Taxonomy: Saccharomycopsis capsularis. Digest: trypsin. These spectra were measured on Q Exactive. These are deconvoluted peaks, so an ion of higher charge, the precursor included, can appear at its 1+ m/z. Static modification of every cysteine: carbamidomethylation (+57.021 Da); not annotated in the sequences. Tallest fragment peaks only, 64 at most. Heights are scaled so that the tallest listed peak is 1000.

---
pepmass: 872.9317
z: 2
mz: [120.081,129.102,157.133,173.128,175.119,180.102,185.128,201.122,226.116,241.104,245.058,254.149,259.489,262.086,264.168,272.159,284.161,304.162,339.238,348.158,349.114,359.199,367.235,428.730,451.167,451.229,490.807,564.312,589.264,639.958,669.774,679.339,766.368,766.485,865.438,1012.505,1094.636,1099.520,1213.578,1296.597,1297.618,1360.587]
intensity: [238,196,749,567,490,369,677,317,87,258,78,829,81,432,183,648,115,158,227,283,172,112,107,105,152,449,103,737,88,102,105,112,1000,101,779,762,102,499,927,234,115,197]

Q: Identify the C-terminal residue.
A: R = arginine.

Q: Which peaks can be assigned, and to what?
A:
* 120.081 = imm. F
* 157.133 = a(2)
* 173.128 = int(IS-CO)
* 175.119 = y(1)
* 185.128 = b(2)
* 201.122 = int(IS)
* 254.149 = b(3)-H2O
* 262.086 = int(M[Oxidation]N)
* 272.159 = b(3)
* 304.162 = y(2)
* 348.158 = int(SIM[Oxidation])
* 349.114 = int(M[Oxidation]NS)
* 367.235 = b(4)-H2O
* 451.229 = y(3)
* 564.312 = y(4)
* 679.339 = y(5)
* 766.368 = y(6)
* 865.438 = y(7)
* 1012.505 = y(8)
* 1213.578 = y(10)

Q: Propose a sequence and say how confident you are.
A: AISIM[Oxidation]NSFVSDIFER, 0.99

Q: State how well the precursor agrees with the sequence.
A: The expected m/z is 872.9324, making the error -0.8 ppm.

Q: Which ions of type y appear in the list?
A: y1, y2, y3, y4, y5, y6, y7, y8 and y10.